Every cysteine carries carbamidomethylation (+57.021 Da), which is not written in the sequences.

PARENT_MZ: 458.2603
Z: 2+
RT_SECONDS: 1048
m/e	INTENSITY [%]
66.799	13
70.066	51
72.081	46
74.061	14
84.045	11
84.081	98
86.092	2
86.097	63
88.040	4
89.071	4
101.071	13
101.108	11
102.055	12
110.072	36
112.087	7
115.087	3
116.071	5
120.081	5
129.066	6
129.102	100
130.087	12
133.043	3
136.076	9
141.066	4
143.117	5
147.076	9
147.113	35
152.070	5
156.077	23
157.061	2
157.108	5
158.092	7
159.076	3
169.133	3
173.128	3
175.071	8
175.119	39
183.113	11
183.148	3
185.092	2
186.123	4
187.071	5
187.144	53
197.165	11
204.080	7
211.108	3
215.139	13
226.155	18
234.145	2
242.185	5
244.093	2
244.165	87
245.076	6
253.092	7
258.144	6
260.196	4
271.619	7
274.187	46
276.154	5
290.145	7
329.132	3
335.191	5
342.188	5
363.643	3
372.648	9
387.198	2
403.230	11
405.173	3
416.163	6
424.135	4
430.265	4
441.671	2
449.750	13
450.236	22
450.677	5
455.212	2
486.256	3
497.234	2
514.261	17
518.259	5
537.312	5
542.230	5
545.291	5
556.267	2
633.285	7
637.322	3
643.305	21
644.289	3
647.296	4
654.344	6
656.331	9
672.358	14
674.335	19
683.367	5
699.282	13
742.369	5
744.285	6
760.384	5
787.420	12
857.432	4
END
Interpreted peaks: y(1) +K = 147.113 | y(2) +P = 244.165 | y(4) +SV = 430.265 | y(5) +D = 545.291 | y(6) +E = 674.335 | y(7) +I = 787.420 | b(2) +KI = 242.185 | b(4) +ED = 486.256 | b(6) +SV = 672.358 | y(1)-H2O = 129.102 | y(1)-NH3 = 130.087 | y(2)-H2O = 226.155 | y(6)-H2O = 656.331 | b(6)-H2O = 654.344 | a(1) = 101.108 | precursor-NH3^2 = 449.750 | Imm-P = 70.066 | Imm-V = 72.081 | Imm-E-H2O = 84.045 | Imm-K-NH3 = 84.081 | Imm-L/I = 86.097 | Imm-D = 88.040 | Imm-E = 102.055
Proposed sequence: KIEDSVPK
Reliability: 99%
Mods: none; Theoretical neutral mass: 914.5073 Da; Precursor mass error: -1.4 ppm; Explained intensity: 50%; Bond coverage: 6 of 7; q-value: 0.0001; Protein match: Dynamin (GL50803_0014373, E2RU04); Residues: 650-657; Protein's organism: Giardia intestinalis; Measured neutral mass: 914.506 Da
Further peaks fit a co-eluting peptide: RLEDEVR [z=2] - y(1) = 175.119 | y(2) = 274.187 | y(3) = 403.230 | b(4) = 514.261 | y(4) = 518.259 | b(5) = 643.305 | y(5) = 647.296 | b(6) = 742.369 | y(6) = 760.384

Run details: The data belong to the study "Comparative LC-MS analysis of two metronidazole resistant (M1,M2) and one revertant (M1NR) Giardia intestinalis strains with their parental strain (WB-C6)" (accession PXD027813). Material from Giardia lamblia ATCC 50803 was analysed. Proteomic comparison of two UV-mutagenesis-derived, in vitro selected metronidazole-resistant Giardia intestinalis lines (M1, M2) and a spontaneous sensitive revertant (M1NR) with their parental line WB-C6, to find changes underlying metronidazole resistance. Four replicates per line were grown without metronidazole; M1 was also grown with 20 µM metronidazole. Recorded for this sample: material: trophozoite cells; medium: TYI-S-33; strain: WB-C6; genotype: parental, metronidazole sensitive. Digestion was done with trypsin. How were the spectra acquired? On Q Exactive Plus, using HCD.